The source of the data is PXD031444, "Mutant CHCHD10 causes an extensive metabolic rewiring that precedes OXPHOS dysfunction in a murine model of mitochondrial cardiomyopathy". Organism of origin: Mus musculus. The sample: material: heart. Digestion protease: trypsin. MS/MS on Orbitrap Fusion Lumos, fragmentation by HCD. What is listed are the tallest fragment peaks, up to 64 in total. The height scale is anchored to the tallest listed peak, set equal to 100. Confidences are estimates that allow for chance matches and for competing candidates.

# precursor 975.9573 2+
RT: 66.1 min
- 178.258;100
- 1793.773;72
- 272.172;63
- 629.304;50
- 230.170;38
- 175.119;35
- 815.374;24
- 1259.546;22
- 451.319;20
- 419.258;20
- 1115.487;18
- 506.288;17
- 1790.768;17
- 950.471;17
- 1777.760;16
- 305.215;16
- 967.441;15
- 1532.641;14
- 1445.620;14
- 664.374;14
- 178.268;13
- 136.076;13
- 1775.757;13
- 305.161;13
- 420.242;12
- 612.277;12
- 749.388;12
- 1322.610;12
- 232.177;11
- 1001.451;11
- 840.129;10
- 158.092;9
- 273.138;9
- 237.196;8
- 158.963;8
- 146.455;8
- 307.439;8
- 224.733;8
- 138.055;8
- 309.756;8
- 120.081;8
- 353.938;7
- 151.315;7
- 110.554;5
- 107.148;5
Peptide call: [+304.2071]-NSWGSNWGESGYFR
Conf.: firm
Alternative assignments: none close
Chemical formula: C82[13C]7H120N22[15N]2O26; Error: +1.0 ppm; Intensity explained: 43%; Backbone bonds with an ion: 9 of 13; Protein match: Dipeptidyl peptidase 1 (Ctsc, P97821); Protein positions: 426-439; Species: Mus musculus; Order not fixed by the main ion series: G8-E9, S10-F13
Fragment matches:
- 178.258;100 (unassigned)
- 1793.773;72 (unassigned)
- 272.172;63 (unassigned)
- 629.304;50 (y5)
- 230.170;38 (unassigned)
- 175.119;35 (y1)
- 815.374;24 (y7)
- 1259.546;22 (y11)
- 451.319;20 (unassigned)
- 419.258;20 (b1)
- 1115.487;18 (y9)
- 506.288;17 (b2)
- 1790.768;17 (unassigned)
- 950.471;17 (b6)
- 1777.760;16 (unassigned)
- 305.215;16 (tag ion)
- 967.441;15 (p-NH3^2+)
- 1532.641;14 (y13)
- 1445.620;14 (y12)
- 664.374;14 (a3)
- 178.268;13 (unassigned)
- 136.076;13 (immonium Y)
- 1775.757;13 (unassigned)
- 305.161;13 (y2-NH3)
- 420.242;12 (unassigned)
- 612.277;12 (y5-NH3)
- 749.388;12 (b4)
- 1322.610;12 (b9)
- 232.177;11 (unassigned)
- 1001.451;11 (y8)
- 840.129;10 (unassigned)
- 158.092;9 (y1-NH3)
- 273.138;9 (unassigned)
- 237.196;8 (unassigned)
- 158.963;8 (unassigned)
- 146.455;8 (unassigned)
- 307.439;8 (unassigned)
- 224.733;8 (unassigned)
- 138.055;8 (unassigned)
- 309.756;8 (unassigned)
- 120.081;8 (immonium F)
- 353.938;7 (unassigned)
- 151.315;7 (unassigned)
- 110.554;5 (unassigned)
- 107.148;5 (unassigned)